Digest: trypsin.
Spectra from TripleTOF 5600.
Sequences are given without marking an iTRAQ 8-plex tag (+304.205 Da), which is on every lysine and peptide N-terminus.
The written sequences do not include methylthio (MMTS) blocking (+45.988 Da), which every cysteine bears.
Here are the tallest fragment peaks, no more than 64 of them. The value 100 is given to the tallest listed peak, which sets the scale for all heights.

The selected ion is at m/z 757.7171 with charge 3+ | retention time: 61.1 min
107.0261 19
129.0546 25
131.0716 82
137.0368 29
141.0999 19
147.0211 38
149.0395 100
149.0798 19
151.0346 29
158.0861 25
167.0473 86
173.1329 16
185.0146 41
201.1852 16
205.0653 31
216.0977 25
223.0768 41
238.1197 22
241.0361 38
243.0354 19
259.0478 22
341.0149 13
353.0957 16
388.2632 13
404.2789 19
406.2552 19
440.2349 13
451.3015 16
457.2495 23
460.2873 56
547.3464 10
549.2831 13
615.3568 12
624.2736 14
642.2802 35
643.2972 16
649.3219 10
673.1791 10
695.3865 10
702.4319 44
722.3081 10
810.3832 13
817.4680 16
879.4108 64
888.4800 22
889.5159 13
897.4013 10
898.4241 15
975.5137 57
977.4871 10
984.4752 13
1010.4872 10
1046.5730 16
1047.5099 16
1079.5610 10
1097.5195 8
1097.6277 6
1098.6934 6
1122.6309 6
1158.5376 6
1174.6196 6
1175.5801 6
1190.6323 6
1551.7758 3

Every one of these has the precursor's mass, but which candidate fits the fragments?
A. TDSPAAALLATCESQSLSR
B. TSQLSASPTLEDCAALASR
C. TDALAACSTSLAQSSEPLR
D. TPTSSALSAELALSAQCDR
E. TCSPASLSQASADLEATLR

E. The number of matched b and y ions is 1 for A, 1 for B, 1 for C, 1 for D and 10 for E.

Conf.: firm
Peak assignments: b1 at 406.2552; y4 at 460.2873; b3-H2O at 624.2736; b3 at 642.2802; b5 at 810.3832; b6-H2O at 879.4108; y8 at 888.4800; b6 at 897.4013; y9 at 975.5137; b7 at 1010.4872; b8 at 1097.5195; y11 at 1174.6196